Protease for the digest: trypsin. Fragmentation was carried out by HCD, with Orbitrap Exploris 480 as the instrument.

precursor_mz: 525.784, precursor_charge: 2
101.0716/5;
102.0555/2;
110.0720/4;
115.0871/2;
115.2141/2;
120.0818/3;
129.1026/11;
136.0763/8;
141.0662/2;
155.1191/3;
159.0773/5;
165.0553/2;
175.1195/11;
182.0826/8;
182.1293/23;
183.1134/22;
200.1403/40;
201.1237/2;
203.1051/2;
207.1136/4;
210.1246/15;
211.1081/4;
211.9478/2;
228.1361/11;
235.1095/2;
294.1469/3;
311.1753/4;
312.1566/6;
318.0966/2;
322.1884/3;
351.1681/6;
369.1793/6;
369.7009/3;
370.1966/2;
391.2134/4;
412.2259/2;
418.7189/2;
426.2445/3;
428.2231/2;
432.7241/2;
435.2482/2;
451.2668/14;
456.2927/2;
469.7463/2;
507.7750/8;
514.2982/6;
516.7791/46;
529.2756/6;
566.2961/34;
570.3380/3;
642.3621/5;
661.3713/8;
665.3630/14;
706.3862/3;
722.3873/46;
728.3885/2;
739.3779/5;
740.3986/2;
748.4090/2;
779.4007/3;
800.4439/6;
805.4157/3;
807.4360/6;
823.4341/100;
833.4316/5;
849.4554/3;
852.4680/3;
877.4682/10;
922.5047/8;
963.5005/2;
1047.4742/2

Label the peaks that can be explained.
- 182.0826: y1+
- 451.2668: y3+
- 566.2961: y4+
- 665.3630: y5+
- 722.3873: y6+
- 823.4341: y7+
- 412.2259: y7++
- 922.5047: y8+
- 228.1361: b2+
- 435.2482: b8++
- 805.4157: y7-H2O+
- 210.1246: b2-H2O+
- 211.1081: b2-NH3+
- 311.1753: b3-H2O+
- 312.1566: b3-NH3+
- 369.1793: b4-NH3+
- 739.3779: b7-NH3+
- 369.7009: b7-H2O++
- 370.1966: b7-NH3++
- 852.4680: b8-NH3+
- 426.2445: b8-H2O++
- 101.0716: a1+
- 200.1403: a2+
- 516.7791: precursor-H2O++
- 141.0662: int(TG-H2O)
- 159.0773: int(TG)
- 183.1134: int(VT-H2O)
- 201.1237: int(VT)
- 136.0763: imm(Y)

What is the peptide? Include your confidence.
QVTGVDRIY
Chance of being right: 99%

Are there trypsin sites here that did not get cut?
1 left uncut: after R7.

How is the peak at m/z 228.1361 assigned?
The peak at m/z 228.1361 comes from b2+, that is, the first 2 residues (QV), charge 1+.